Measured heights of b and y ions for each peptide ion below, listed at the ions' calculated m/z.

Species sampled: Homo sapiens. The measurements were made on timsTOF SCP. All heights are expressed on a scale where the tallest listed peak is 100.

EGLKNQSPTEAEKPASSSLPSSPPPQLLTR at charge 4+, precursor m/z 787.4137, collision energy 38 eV
#1 300.155: 45 [b3]
#2 364.227: 46 [y6 2+]
#3 379.196: 83 [b7 2+]
#4 412.753: 73 [y7 2+]
#5 461.279: 100 [y8 2+]
#6 478.246: 33 [b9 2+]
#7 504.795: 62 [y9 2+]
#8 542.293: 54 [b5]
#9 578.286: 54 [b11 2+]
#10 596.838: 27 [y11 2+]
#11 630.393: 15 [y5]
#12 642.807: 41 [b12 2+]
#13 670.352: 30 [b6]
#14 727.446: 33 [y6]
#15 757.384: 21 [b7]
#16 824.499: 26 [y7]
#17 921.447: 62 [b18 2+]
#18 921.552: 17 [y8]
#19 1084.527: 12 [b10]
#20 1095.616: 20 [y10]

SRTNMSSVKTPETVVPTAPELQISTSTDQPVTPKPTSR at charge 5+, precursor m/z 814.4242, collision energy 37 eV
#1 345.188: 52 [b3]
#2 363.199: 35 [y3]
#3 393.727: 87 [y7 2+]
#4 443.261: 100 [y8 2+]
#5 459.231: 44 [b4]
#6 460.251: 29 [y4]
#7 491.788: 72 [y9 2+]
#8 496.253: 91 [b9 2+]
#9 546.777: 63 [b10 2+]
#10 588.346: 39 [y5]
#11 613.330: 64 [y11 2+]
#12 663.854: 70 [y12 2+]
#13 677.304: 8 [b6]
#14 685.399: 61 [y6]
#15 707.370: 79 [y13 2+]
#16 710.348: 76 [b13 2+]
#17 757.894: 52 [y14 2+]
#18 759.883: 79 [b14 2+]
#19 786.447: 28 [y7]
#20 801.410: 49 [y15 2+]
#21 809.417: 70 [b15 2+]
#22 857.943: 89 [b16 2+]
#23 857.952: 23 [y16 2+]
#24 863.404: 56 [b8]
#25 885.515: 10 [y8]
#26 921.981: 50 [y17 2+]
#27 943.986: 56 [b18 2+]
#28 982.568: 30 [y9]
#29 991.499: 20 [b9]
#30 1057.033: 57 [b20 2+]
#31 1092.547: 32 [b10]
#32 1422.226: 8 [b27 2+]

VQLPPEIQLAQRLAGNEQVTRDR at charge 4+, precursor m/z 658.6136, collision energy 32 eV
#1 228.134: 70 [b2]
#2 341.218: 83 [b3]
#3 387.714: 94 [y6 2+]
#4 446.247: 80 [y3]
#5 547.295: 49 [y4]
#6 629.829: 62 [y11 2+]
#7 777.451: 11 [b7]
#8 863.969: 66 [y15 2+]
#9 903.464: 64 [y7]
#10 905.509: 100 [b8]
#11 984.540: 38 [y17 2+]
#12 993.542: 41 [b18 2+]
#13 1089.630: 26 [b10]
#14 1145.566: 25 [y10]

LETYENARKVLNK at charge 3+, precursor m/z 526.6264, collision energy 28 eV
#1 243.134: 23 [b2]
#2 261.156: 40 [y2]
#3 344.182: 44 [b3]
#4 374.240: 18 [y3]
#5 536.317: 30 [y9 2+]
#6 601.403: 24 [y5]
#7 617.849: 51 [y10 2+]
#8 659.362: 20 [b11 2+]
#9 668.373: 100 [y11 2+]
#10 732.894: 29 [y12 2+]
#11 757.504: 21 [y6]
#12 828.541: 42 [y7]
#13 942.584: 32 [y8]
#14 1071.627: 5 [y9]
#15 1204.632: 18 [b10]

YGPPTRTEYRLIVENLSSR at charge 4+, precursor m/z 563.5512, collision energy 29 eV
#1 349.183: 53 [y3]
#2 353.180: 15 [y6 2+]
#3 459.256: 75 [y8 2+]
#4 462.267: 49 [y4]
#5 576.310: 38 [y5]
#6 593.849: 41 [y10 2+]
#7 672.346: 85 [b6]
#8 675.380: 41 [y11 2+]
#9 705.353: 26 [y6]
#10 724.388: 27 [b12 2+]
#11 804.421: 16 [y7]
#12 838.444: 100 [b14 2+]
#13 895.465: 35 [b15 2+]

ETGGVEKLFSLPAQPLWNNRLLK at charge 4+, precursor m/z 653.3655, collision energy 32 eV
#1 444.209: 8 [b5]
#2 529.382: 21 [y4]
#3 577.346: 100 [y9 2+]
#4 629.838: 56 [b12 2+]
#5 641.375: 11 [y10 2+]
#6 643.425: 32 [y5]
#7 676.893: 31 [y11 2+]
#8 701.346: 56 [b7]
#9 725.420: 66 [y12 2+]
#10 757.468: 27 [y6]
#11 814.430: 18 [b8]
#12 825.478: 89 [y14 2+]
#13 899.012: 56 [y15 2+]
#14 943.547: 53 [y7]
#15 961.499: 17 [b9]
#16 1048.531: 33 [b10]
#17 1153.684: 19 [y9]

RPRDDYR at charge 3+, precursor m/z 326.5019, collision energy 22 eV
#1 254.161: 83 [b2]
#2 338.182: 52 [y2]
#3 362.672: 100 [y5 2+]
#4 411.199: 62 [y6 2+]
#5 453.209: 60 [y3]
#6 568.236: 77 [y4]

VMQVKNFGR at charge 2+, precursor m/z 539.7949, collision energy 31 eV
#1 231.116: 3 [b2]
#2 232.140: 17 [y2]
#3 359.175: 83 [b3]
#4 379.209: 21 [y3]
#5 458.243: 21 [b4]
#6 493.252: 83 [y4]
#7 621.347: 100 [y5]
#8 720.415: 69 [y6]
#9 848.474: 29 [y7]
#10 979.514: 23 [y8]

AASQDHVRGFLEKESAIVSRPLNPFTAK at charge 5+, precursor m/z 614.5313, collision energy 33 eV
#1 218.150: 49 [y2]
#2 319.198: 43 [y3]
#3 358.172: 20 [b4]
#4 433.217: 32 [b8 2+]
#5 461.728: 27 [b9 2+]
#6 466.266: 13 [y4]
#7 473.199: 29 [b5]
#8 522.303: 64 [y9 2+]
#9 563.319: 31 [y5]
#10 565.819: 35 [y10 2+]
#11 591.804: 40 [b11 2+]
#12 610.258: 20 [b6]
#13 615.354: 64 [y11 2+]
#14 656.326: 28 [b12 2+]
#15 671.896: 17 [y12 2+]
#16 677.362: 50 [y6]
#17 707.414: 100 [y13 2+]
#18 709.326: 14 [b7]
#19 720.373: 29 [b13 2+]
#20 750.930: 28 [y14 2+]
#21 784.894: 12 [b14 2+]
#22 790.446: 54 [y7]
#23 815.452: 42 [y15 2+]
#24 828.410: 31 [b15 2+]
#25 865.427: 32 [b8]
#26 879.499: 12 [y16 2+]
#27 887.499: 35 [y8]
#28 922.449: 14 [b9]
#29 1013.521: 6 [b19 2+]
#30 1043.600: 22 [y9]
#31 1196.640: 26 [b22 2+]

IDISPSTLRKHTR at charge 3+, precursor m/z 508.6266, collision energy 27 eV
#1 413.226: 38 [y3]
#2 429.234: 59 [b4]
#3 499.796: 76 [y8 2+]
#4 548.323: 68 [y9 2+]
#5 591.839: 100 [y10 2+]
#6 648.381: 98 [y11 2+]
#7 675.380: 62 [b12 2+]
#8 705.894: 80 [y12 2+]
#9 714.367: 40 [b7]

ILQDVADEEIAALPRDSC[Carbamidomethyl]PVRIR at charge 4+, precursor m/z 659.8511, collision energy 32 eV
#1 227.175: 16 [b2]
#2 355.234: 66 [b3]
#3 400.732: 51 [y6 2+]
#4 444.248: 100 [y7 2+]
#5 470.261: 54 [b4]
#6 628.338: 82 [y10 2+]
#7 640.425: 24 [y5]
#8 684.880: 70 [y11 2+]
#9 1034.534: 48 [y18 2+]
#10 1268.637: 18 [b12]